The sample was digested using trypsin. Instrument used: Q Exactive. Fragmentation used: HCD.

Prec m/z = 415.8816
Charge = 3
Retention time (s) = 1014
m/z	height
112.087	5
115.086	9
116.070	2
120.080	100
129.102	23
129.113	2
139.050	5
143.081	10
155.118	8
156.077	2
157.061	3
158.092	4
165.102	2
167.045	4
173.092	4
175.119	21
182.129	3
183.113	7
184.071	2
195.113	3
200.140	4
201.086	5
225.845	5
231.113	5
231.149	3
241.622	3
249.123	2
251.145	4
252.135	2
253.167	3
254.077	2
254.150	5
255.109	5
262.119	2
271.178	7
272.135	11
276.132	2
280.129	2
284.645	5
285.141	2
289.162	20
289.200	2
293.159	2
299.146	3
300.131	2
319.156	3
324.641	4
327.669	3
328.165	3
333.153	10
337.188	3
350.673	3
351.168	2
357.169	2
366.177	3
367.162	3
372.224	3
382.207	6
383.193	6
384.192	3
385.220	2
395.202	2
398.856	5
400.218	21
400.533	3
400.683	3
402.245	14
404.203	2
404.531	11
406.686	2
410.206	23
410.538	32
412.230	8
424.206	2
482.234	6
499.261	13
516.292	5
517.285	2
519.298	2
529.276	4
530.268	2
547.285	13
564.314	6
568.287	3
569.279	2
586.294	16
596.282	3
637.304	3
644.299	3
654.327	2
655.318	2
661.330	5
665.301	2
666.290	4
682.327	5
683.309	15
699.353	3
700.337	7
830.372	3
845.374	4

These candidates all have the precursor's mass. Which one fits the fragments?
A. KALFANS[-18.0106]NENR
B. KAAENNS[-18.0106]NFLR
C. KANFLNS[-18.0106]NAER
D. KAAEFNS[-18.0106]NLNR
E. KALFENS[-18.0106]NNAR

(D)
The number of matched b and y ions is 3 for A, 4 for B, 2 for C, 11 for D and 3 for E.

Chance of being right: 0.90
Peak annotations: 175.119 = y1 | 289.162 = y2 | 402.245 = y3 | 516.292 = y4 | 293.159 = y5++ | 699.353 = y6 | 200.140 = b2 | 271.178 = b3 | 400.218 = b4 | 547.285 = b5 | 661.330 = b6 | 158.092 = y1-NH3 | 272.135 = y2-NH3 | 385.220 = y3-NH3 | 499.261 = y4-NH3 | 568.287 = y5-NH3 | 284.645 = y5-NH3++ | 682.327 = y6-NH3 | 182.129 = b2-H2O | 183.113 = b2-NH3 | 253.167 = b3-H2O | 254.150 = b3-NH3 | 382.207 = b4-H2O | 383.193 = b4-NH3 | 529.276 = b5-H2O | 644.299 = b6-NH3 | 357.169 = b7-NH3++ | 372.224 = a4 | 410.206 = precursor-NH3+++ | 115.086 = int AA-CO | 143.081 = int AA | 156.077 = int NS[-18.0106]-CO | 173.092 = int AE-CO | 184.071 = int NS[-18.0106] | 201.086 = int AE | 262.119 = int FN | 112.087 = R-NH3 immonium | 120.080 = F immonium | 129.113 = R immonium | 410.538 = precursor-NH3+++ isotope